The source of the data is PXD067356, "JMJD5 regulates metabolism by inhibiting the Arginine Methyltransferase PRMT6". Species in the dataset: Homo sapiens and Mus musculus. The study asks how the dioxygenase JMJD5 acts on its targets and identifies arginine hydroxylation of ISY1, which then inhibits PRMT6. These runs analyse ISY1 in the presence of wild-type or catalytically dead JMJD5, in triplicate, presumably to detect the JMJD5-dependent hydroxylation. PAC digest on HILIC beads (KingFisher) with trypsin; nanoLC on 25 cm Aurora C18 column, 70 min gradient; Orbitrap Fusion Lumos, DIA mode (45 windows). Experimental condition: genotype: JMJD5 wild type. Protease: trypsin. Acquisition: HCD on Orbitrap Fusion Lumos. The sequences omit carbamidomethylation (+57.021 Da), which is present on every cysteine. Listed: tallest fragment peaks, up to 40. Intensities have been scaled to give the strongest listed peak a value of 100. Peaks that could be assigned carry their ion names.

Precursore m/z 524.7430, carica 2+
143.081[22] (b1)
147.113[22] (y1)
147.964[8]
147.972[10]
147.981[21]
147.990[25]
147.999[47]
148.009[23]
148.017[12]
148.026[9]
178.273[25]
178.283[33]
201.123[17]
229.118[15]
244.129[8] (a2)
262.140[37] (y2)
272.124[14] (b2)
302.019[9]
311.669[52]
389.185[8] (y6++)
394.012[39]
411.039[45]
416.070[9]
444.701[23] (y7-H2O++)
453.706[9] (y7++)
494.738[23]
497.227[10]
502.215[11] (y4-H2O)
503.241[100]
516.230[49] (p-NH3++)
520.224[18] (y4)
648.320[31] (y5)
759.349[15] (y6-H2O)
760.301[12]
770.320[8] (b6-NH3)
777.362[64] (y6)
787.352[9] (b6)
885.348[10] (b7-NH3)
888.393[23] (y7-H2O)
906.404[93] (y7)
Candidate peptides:
- [Carbamyl]-VEEKEEDK, 85%
- something else, 15%
Modified residues: carbamylation on the N-terminus; Precursor mass error: -0.6 ppm; Intensity explained: 47%; Cleavages seen: 6 of 7; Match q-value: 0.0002; Observed mass: 1047.471 Da; Residues the ladder does not order: none